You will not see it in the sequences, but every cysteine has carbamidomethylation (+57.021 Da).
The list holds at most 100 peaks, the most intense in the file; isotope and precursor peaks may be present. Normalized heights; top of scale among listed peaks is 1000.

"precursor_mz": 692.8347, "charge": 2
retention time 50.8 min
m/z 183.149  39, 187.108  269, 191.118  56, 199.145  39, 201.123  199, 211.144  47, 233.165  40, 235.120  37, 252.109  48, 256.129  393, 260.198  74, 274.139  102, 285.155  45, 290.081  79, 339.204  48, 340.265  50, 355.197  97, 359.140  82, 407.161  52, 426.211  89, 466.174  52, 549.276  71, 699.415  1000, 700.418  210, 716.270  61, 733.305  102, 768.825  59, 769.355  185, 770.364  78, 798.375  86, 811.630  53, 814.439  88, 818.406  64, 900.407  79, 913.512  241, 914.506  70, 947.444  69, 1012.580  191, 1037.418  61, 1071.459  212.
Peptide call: SIIGNMGYCELK (prob. 0.99)
Modifications: only the fixed ones | Molecular formula: C59H97N15O19S2 | Theoretical neutral mass: 1383.6527 Da | Mass error: +1.6 ppm | Explained intensity: 18% | Backbone bonds with an ion: 6 of 11 | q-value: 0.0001 | Protein match: Calcium-binding protein (LMXM_29_1240, E9B0Q3) | Species: Leishmania mexicana | Order not fixed by the main ion series: S1-I2, G4-N5, G7-Y8, C9-E10, L11-K12
Peak assignments:
* 1071.459 = y9
* 201.123 = b2
* 769.355 = y6
* 900.407 = y7
* 770.364 = y6 iso1
* 260.198 = y2
* 549.276 = y4
Probable second peptide in the scan: SVSVVVDPIQSVR (2+), giving b2 187.108, b3 274.139, y6 699.415, y7 814.439, y8 913.512, y9 1012.580

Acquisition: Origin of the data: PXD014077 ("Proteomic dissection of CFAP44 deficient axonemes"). The sample under study is from Leishmania mexicana MHOM/GT/2001/U1103. The study asks how loss of the axonemal protein CFAP44 changes the protein composition of the Leishmania mexicana flagellar axoneme. Flagellar skeletons were purified from CFAP44 knockout promastigotes and the parental Cas9 T7 line and compared by label-free quantitative proteomics. Experimental condition: strain: MHOM/GT/2001/U1103 Cas9 T7; material: flagellar skeletons (axonemes) of promastigotes; genotype: parental (Cas9 T7); extract: detergent- and salt-insoluble flagellar skeleton fraction. Protease for the digest: trypsin. Setup: Q Exactive, HCD.